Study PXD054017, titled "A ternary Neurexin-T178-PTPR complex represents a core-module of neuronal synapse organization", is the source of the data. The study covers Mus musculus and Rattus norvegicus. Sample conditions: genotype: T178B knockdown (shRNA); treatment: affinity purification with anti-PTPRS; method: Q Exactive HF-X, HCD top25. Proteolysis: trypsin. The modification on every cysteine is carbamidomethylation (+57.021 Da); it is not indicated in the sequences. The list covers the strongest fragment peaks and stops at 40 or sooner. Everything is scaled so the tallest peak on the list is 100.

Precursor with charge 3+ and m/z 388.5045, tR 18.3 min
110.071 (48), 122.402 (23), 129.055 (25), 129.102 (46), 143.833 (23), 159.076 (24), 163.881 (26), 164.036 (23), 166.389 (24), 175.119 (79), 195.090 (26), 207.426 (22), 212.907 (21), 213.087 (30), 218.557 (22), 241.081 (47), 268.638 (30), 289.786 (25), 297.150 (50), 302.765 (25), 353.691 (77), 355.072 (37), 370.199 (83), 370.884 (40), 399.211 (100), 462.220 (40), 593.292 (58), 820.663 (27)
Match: (-17.03)-QEGCLGHSHR - 99%
Elemental formula: C46H70N18O16S
Monoisotopic mass: 1162.4938 Da
Intensity explained: 51%
Backbone bonds with an ion: 6 of 9
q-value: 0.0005
Measured neutral mass: 1162.492 Da
Residues whose order the peaks leave open: Q1-E2, G3-C4, S8-H9
Ions assigned: 110.071 (immonium H) | 175.119 (y_1) | 213.087 (a_2) | 241.081 (b_2) | 268.638 (y_4²⁺) | 297.150 (y_5²⁺) | 353.691 (y_6²⁺) | 399.211 (y_3) | 462.220 (y_8²⁺) | 593.292 (y_5)